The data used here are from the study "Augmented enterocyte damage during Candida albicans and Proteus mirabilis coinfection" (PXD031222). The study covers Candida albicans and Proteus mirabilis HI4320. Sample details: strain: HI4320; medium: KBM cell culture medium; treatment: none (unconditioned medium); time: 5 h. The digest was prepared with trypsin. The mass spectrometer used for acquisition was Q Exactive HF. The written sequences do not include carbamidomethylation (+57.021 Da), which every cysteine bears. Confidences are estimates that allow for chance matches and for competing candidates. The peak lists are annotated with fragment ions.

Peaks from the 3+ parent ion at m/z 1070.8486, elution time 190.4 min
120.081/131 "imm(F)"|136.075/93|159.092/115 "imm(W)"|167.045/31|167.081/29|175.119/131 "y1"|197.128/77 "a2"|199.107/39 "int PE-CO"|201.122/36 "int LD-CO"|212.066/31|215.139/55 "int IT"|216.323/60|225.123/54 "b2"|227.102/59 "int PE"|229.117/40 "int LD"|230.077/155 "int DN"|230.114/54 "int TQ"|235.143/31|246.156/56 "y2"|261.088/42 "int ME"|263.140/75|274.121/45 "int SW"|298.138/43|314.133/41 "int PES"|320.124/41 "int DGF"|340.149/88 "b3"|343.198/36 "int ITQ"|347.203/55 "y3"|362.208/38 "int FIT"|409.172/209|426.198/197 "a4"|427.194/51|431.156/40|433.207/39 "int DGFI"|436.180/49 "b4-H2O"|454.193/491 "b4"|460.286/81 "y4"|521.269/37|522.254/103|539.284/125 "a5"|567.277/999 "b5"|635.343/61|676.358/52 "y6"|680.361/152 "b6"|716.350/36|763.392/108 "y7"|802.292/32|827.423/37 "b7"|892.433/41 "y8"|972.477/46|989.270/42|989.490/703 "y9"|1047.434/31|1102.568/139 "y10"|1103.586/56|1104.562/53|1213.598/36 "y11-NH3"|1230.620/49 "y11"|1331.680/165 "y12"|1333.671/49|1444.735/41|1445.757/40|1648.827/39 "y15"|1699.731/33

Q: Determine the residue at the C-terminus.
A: Arginine (R)

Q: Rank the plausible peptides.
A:
* [-17.0265]-QLDNLIFSSWMEDGFITQLPESSELTAR 0.99

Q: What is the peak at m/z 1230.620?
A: That peak, m/z 1230.620, is y11: the last 11 residues (QLPESSELTAR), charge 1+.

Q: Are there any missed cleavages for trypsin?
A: No.

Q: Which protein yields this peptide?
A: Plasmid-related membrane protein (PMI2454, B4EWS1, Proteus mirabilis), residues 360 to 387.

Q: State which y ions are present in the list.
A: y1, y2, y3, y4, y6, y7, y8, y9, y10, y11, y12 and y15.